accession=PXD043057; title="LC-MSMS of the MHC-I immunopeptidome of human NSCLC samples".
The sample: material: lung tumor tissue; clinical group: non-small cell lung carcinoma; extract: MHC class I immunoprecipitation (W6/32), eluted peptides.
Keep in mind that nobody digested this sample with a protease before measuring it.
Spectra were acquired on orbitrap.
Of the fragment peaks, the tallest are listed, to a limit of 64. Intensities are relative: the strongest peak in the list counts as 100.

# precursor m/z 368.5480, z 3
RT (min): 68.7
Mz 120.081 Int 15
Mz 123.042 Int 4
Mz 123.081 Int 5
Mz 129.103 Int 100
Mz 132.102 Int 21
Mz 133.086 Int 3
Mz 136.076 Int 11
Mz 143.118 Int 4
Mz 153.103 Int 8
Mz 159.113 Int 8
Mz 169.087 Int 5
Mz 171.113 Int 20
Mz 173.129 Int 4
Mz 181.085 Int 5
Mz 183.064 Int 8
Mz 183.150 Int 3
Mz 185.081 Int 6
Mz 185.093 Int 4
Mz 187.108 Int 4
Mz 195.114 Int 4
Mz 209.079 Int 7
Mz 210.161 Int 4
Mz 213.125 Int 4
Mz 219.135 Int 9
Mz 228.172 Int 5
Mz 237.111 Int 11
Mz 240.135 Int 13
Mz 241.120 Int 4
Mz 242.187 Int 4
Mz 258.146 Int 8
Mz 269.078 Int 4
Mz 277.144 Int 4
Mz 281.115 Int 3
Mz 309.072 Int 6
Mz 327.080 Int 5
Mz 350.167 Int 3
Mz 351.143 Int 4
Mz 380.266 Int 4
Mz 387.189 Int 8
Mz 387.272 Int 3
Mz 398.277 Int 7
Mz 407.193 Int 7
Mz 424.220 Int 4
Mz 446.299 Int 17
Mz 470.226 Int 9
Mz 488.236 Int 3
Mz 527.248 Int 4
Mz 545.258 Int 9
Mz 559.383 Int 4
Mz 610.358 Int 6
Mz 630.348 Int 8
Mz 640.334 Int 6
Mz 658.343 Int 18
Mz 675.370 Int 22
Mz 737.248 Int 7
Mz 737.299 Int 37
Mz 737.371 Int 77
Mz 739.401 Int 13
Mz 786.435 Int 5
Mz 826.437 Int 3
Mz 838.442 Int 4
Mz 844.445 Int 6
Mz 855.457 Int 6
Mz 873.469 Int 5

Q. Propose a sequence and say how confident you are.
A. KEETGLKVSL
How sure: 99%

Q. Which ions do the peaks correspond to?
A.
132.102,y1 +L
219.135,y2 +S
446.299,y4 +KV
559.383,y5 +L
258.146,b2 +KE
387.189,b3 +E
488.236,b4 +T
545.258,b5 +G
658.343,b6 +L
786.435,b7 +K
240.135,b2-H2O
241.120,b2-NH3
185.093,b3-H2O++
470.226,b4-H2O
527.248,b5-H2O
640.334,b6-H2O
630.348,a6
398.277,internal GLKV